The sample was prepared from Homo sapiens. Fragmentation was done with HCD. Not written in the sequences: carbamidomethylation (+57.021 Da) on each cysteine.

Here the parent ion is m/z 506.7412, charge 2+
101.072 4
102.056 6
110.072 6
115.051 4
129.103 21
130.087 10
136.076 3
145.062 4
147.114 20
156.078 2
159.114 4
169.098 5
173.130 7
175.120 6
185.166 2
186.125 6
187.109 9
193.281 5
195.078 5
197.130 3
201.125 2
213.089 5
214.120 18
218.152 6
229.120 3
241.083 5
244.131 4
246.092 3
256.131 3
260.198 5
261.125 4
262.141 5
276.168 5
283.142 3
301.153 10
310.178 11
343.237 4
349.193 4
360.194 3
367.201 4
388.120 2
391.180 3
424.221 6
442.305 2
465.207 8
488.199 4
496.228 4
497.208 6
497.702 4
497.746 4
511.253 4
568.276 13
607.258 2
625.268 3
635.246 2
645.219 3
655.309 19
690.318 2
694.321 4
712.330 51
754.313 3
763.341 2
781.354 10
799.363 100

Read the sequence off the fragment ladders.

Precursor m/z = 506.7412, charge = 2+, neutral mass = 1011.468 Da.

y series from the C-terminal end, starting value H2O + H+ (19.018):
y1 147.114: +128.096 = K
y2 310.178: +163.064 = Y
y3 367.201: +57.023 = G
y4 424.221: +57.020 = G
y5 511.253: +87.032 = S
y6 568.276: +57.023 = G
y7 655.309: +87.033 = S
y8 712.330: +57.021 = G
y9 799.363: +87.033 = S
MH+ minus the last y ion: 213.11 = a gap consistent with G + R, or N + V

Beginning at a proton (1.007), read the b ions from the N-terminus:
b? 115.051: +114.044 = a gap consistent with N, or G + G
b? 214.120: +99.069 = V
b? 301.153: +87.033 = S

Together the steps give <gap 114.044>VSGSGSGGYK, with each open stretch written as its mass.

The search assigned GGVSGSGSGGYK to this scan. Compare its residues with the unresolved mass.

Gap 114.044 -> GG (114.043)
The whole peptide comes to 1011.462 Da, against 1011.468 measured.

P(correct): 0.99
Fragment assignments:
ion	m/z
y1	147.114
y2	310.178
y3	367.201
y4	424.221
y5	511.253
y6	568.276
y7	655.309
y8	712.330
y9	799.363
b2	115.051
b3	214.120
b4	301.153
y1-H2O	129.103
y1-NH3	130.087
y8-H2O	694.321
y9-H2O	781.354
y9-H2O++	391.180
b4-H2O	283.142
a3	186.125
int. SG	145.062
int. VS-CO	159.114
int. VS-H2O	169.098
int. VS	187.109
int. GVS	244.131
imm. Y	136.076